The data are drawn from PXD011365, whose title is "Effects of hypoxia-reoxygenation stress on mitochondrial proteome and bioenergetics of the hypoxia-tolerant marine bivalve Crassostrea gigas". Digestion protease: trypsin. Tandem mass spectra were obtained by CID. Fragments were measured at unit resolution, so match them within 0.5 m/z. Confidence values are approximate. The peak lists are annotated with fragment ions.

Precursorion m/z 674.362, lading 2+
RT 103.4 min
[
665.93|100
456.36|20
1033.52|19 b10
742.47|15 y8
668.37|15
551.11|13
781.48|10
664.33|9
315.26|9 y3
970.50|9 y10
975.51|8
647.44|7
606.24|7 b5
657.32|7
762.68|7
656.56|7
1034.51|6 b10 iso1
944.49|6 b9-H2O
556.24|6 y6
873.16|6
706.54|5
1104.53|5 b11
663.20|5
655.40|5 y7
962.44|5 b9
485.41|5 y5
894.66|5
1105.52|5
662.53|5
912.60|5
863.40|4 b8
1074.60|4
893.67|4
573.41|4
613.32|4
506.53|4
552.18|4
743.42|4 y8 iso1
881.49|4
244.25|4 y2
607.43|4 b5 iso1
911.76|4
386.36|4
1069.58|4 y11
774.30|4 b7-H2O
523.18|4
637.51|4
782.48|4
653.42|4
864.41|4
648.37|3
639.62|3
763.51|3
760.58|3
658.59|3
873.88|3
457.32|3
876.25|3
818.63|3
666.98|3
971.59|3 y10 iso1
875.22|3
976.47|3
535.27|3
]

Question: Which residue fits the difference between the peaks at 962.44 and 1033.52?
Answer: The spacing of 71.08 matches alanine (A), whose residue mass is 71.04.

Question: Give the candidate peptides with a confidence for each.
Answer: {"DYVDISVAVAAPK": "very high, 99%"}